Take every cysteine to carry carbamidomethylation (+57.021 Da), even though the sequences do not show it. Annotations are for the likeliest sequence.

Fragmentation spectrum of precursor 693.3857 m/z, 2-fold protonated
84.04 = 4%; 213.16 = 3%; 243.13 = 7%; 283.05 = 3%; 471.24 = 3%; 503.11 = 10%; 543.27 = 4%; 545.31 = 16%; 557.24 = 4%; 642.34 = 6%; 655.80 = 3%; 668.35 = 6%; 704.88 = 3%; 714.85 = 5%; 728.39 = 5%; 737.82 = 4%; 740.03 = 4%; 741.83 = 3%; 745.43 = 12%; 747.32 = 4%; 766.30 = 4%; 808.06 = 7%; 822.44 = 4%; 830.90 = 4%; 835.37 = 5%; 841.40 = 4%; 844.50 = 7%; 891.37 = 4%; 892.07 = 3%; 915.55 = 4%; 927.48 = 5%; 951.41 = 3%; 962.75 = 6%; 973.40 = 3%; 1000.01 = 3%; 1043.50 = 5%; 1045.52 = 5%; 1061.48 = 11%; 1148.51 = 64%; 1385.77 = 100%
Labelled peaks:
545.31 → y5+
745.43 → y7+
844.50 → y8+
915.55 → y9+
243.13 → b2+
471.24 → b4+
728.39 → b7+
1385.77 → precursor+
Best match: EIIDAVSIPVMAK
Estimated probability: 99%
Other candidates: nothing close
Modifications: none; Formula: C62H108N14O19S; Calculated mass: 1384.7636 Da; Error: -4.9 ppm; Share of listed intensity explained: 43%; Protein's organism: Cuniculiplasma divulgatum

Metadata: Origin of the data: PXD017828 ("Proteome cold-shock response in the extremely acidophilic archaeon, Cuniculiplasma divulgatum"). Derived from Cuniculiplasma divulgatum. Recorded for this sample: strain: S5 (JCM 30642T); material: cells; medium: modified DSMZ medium 88. For digestion, trypsin was used.